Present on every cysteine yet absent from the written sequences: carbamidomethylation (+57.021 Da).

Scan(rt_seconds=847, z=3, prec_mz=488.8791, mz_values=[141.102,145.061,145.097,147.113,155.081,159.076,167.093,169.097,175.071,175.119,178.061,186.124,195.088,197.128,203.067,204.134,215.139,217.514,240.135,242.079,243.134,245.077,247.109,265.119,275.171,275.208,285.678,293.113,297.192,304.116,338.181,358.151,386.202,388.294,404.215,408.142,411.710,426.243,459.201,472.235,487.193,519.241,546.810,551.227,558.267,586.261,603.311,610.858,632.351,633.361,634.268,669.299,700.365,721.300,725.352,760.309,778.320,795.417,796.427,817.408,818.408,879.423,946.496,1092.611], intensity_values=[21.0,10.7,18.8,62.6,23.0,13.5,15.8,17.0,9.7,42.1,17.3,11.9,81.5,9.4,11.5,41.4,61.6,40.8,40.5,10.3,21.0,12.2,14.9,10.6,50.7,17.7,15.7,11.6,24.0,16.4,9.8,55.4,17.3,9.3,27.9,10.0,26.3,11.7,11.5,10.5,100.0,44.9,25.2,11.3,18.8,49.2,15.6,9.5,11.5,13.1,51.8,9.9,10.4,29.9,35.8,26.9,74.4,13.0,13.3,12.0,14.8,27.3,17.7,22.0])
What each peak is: 145.06 [int(GS)], 147.11 [y1+], 159.08 [int(TG)], 167.09 [a2+], 175.07 [int(SD-CO)], 186.12 [y2-H2O+], 195.09 [b2+], 203.07 [int(SD)], 204.13 [y2+], 245.08 [int(DE)], 265.12 [int(YE-CO)], 275.17 [y3+], 293.11 [int(YE)], 358.15 [b3+], 386.20 [y4-H2O+], 404.22 [y4+], 459.20 [a4+], 487.19 [b4+], 519.24 [y5+], 558.27 [a5+], 586.26 [b5+], 634.27 [y6+], 669.30 [b6-H2O+], 721.30 [y7+], 760.31 [y8-H2O+], 778.32 [y8+]
Best match: GHYEVTGSDDEAGK
How sure: confident, 99%
Competing matches: none
Monoisotopic mass: 1463.6165 Da
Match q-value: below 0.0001
Taxon: Bos taurus
Observed mass: 1463.615 Da

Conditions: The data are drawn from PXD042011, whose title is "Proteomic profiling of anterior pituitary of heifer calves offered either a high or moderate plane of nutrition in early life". Organism of origin: Bos taurus. Frozen pituitary tissue was bead-homogenised and the protein extracted, then digested with the PreOmics iST kit. Label-free LC-MS/MS used an M-Class UPLC coupled to a Q Exactive HF-X in random order. Proteins were quantified with MaxQuant. Sample details: material: anterior pituitary; time: 21 weeks of age. Proteins were subjected to digestion with trypsin. MS/MS fragmentation: HCD.